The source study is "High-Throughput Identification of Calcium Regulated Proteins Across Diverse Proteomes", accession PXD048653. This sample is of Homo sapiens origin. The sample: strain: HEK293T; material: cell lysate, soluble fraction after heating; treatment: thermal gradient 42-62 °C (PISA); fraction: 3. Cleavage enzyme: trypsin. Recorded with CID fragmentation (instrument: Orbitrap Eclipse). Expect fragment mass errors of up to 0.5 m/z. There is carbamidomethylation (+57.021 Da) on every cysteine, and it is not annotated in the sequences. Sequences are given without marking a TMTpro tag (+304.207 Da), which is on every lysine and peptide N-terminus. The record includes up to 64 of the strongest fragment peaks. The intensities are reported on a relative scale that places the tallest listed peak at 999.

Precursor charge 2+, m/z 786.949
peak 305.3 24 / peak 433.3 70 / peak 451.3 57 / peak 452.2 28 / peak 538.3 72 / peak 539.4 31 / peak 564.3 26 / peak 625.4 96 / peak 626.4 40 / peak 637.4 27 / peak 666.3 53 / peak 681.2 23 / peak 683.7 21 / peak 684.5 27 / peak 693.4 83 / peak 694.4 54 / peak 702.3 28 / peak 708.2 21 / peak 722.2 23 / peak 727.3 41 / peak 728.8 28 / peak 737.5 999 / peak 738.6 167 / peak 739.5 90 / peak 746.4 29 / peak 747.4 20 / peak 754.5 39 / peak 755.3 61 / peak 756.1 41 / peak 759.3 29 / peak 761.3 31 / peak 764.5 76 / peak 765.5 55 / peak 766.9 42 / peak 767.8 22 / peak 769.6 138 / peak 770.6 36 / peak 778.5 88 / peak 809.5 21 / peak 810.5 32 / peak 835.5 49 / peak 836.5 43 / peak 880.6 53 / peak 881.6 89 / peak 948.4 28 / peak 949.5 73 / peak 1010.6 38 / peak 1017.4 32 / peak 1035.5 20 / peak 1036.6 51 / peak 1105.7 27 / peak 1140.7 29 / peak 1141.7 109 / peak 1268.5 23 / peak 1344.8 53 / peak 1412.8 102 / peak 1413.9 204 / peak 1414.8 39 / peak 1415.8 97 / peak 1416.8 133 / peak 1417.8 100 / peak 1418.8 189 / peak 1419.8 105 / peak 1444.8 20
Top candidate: QMEAALSSK [confident]
Modified residues: only the fixed ones; Elemental formula: C55[13C]14H119N13[15N]4O21S; Calculated mass: 1571.8838 Da; Share of listed intensity explained: 17%; Cleavages seen: 8 of 8; From protein: Mitochondrial peptide methionine sulfoxide reductase (MSRA, Q9UJ68); Precursor neutral mass: 1571.883 Da; Order not fixed by the main ion series: none
Fragment ions:
y1 451.3
y2 538.3
y3 625.4
y5 809.5
y6 880.6
y8 1140.7
b2 564.3
b3 693.4
b4 764.5
b5 835.5
b6 948.4
b7 1035.5
b4-18 746.4
b7-18 1017.4
b8-17 1105.7
y2 isotope 539.4
y3 isotope 626.4